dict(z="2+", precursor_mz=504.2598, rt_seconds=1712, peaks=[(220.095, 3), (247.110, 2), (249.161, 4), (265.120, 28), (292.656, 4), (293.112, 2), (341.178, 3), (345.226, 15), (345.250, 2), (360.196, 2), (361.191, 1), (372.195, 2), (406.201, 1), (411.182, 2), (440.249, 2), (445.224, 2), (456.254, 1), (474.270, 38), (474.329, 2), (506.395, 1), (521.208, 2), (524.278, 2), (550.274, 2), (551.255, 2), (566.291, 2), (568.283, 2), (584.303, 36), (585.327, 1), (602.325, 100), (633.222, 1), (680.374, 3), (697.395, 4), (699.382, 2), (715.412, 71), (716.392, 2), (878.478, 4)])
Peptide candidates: {"EYIQEGLR": "near certain, 99%"}
Mods: none
Cleavages seen: 5 of 7
Taxon: Flavobacterium johnsoniae
Matched peaks: y3 (345.226); y4 (474.270); y5 (602.325); y6 (715.412); y7 (878.478); b2 (293.112); b3 (406.201); y4-H2O (456.254); a2 (265.120)

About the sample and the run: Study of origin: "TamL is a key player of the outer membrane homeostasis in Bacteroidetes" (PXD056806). Sample origin: Flavobacterium johnsoniae. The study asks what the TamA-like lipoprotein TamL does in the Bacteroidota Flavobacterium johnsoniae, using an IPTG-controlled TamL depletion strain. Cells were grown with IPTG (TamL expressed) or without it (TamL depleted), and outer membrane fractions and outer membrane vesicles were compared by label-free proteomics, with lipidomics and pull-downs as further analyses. Experimental condition: medium: CYE medium. The proteins underwent trypsin digestion. The measurements were made on timsTOF Pro.